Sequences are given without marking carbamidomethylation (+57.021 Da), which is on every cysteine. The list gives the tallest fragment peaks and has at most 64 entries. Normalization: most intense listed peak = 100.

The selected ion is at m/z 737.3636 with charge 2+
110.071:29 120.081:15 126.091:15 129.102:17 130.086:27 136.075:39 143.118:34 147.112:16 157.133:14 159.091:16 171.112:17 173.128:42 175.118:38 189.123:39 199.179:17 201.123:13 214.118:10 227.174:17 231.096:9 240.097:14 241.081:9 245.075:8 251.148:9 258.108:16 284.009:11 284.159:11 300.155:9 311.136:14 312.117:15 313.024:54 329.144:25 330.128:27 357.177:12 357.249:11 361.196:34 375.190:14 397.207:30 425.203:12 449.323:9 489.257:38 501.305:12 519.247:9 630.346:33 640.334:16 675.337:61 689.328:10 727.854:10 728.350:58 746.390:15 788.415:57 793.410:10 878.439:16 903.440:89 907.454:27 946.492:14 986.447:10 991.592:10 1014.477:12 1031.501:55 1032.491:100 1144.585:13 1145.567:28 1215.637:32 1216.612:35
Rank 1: QEAIQDLWQWR with an M+1 precursor
Confidence: leaning, 80%
Also possible: QEAIQ(+0.98)DLWQWR - doubtful, 10%
Neutral mass: 1472.713 Da (M+1 peak)
Marked peaks (best match): 159.091 is W immonium; 175.118 is y1; 240.097 is b2-H2O; 241.081 is b2-NH3; 258.108 is b2; 311.136 is b3-H2O; 312.117 is b3-NH3; 329.144 is b3; 357.177 is int. IQD; 361.196 is y2; 425.203 is b4-NH3; 489.257 is y3; 675.337 is y4; 727.854 is p-H2O²⁺; 728.350 is p-NH3²⁺; 788.415 is y5; 903.440 is y6; 1014.477 is y7-NH3; 1031.501 is y7; 1144.585 is y8

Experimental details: Sample organism: Homo sapiens. Fragment ions were generated by HCD.